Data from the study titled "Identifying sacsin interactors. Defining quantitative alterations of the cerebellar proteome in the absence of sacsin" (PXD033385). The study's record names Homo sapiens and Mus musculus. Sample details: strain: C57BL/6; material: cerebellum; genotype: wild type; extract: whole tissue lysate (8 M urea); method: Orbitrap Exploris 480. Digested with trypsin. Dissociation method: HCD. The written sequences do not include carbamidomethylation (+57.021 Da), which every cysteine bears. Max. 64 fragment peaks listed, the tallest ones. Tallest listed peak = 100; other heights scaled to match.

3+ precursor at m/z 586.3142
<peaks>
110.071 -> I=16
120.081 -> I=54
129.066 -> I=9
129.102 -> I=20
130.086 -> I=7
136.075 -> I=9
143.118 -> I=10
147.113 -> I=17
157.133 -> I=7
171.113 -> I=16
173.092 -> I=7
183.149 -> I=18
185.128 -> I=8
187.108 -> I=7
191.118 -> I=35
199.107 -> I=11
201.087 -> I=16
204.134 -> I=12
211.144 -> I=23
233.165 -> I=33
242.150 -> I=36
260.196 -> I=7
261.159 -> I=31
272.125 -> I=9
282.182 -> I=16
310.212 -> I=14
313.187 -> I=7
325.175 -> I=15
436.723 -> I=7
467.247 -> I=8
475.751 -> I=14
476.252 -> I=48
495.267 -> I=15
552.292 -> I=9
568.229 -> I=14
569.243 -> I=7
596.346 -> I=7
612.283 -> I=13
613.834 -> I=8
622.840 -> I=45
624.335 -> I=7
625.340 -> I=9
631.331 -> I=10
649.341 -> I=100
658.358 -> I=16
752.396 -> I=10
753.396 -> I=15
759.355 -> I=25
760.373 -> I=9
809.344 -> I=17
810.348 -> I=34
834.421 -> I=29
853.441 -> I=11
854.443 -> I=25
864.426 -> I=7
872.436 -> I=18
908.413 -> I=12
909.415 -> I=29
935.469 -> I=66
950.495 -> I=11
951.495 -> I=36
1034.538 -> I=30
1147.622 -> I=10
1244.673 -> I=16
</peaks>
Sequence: AGLAEAPLVTGQPGPGHGK [very strong]
Theoretical neutral mass: 1755.9268 Da
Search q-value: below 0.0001
Source protein: Phosphatidylinositol 4-phosphate 5-kinase type-1 gamma (Pip5k1c, O70161)
Protein's organism: Mus musculus
Observed mass: 1755.921 Da
Annotated peaks:
<peaks>
110.071 -> I=16 (H immonium)
120.081 -> I=54 (unassigned)
129.066 -> I=9 (b2)
129.102 -> I=20 (y1-H2O)
130.086 -> I=7 (y1-NH3)
136.075 -> I=9 (unassigned)
143.118 -> I=10 (unassigned)
147.113 -> I=17 (y1)
157.133 -> I=7 (unassigned)
171.113 -> I=16 (unassigned)
173.092 -> I=7 (unassigned)
183.149 -> I=18 (unassigned)
185.128 -> I=8 (unassigned)
187.108 -> I=7 (y2-NH3)
191.118 -> I=35 (unassigned)
199.107 -> I=11 (unassigned)
201.087 -> I=16 (unassigned)
204.134 -> I=12 (y2)
211.144 -> I=23 (unassigned)
233.165 -> I=33 (unassigned)
242.150 -> I=36 (b3)
260.196 -> I=7 (unassigned)
261.159 -> I=31 (unassigned)
272.125 -> I=9 (AEA internal)
282.182 -> I=16 (APL internal)
310.212 -> I=14 (PLV internal)
313.187 -> I=7 (b4)
325.175 -> I=15 (y7(2+))
436.723 -> I=7 (unassigned)
467.247 -> I=8 (unassigned)
475.751 -> I=14 (unassigned)
476.252 -> I=48 (unassigned)
495.267 -> I=15 (y5)
552.292 -> I=9 (y6)
568.229 -> I=14 (unassigned)
569.243 -> I=7 (unassigned)
596.346 -> I=7 (unassigned)
612.283 -> I=13 (unassigned)
613.834 -> I=8 (y13-H2O(2+))
622.840 -> I=45 (y13(2+))
624.335 -> I=7 (unassigned)
625.340 -> I=9 (unassigned)
631.331 -> I=10 (unassigned)
649.341 -> I=100 (y7)
658.358 -> I=16 (y14(2+))
752.396 -> I=10 (unassigned)
753.396 -> I=15 (unassigned)
759.355 -> I=25 (unassigned)
760.373 -> I=9 (y8-NH3)
809.344 -> I=17 (unassigned)
810.348 -> I=34 (unassigned)
834.421 -> I=29 (y9)
853.441 -> I=11 (unassigned)
854.443 -> I=25 (unassigned)
864.426 -> I=7 (unassigned)
872.436 -> I=18 (unassigned)
908.413 -> I=12 (unassigned)
909.415 -> I=29 (unassigned)
935.469 -> I=66 (y10)
950.495 -> I=11 (unassigned)
951.495 -> I=36 (unassigned)
1034.538 -> I=30 (y11)
1147.622 -> I=10 (y12)
1244.673 -> I=16 (y13)
</peaks>
Further peaks fit a co-eluting peptide: AFPTQTAGTFK, charge 2, m/z 584.80; its peaks: y6 624.335; y7 752.396; y8 853.441; y9 950.495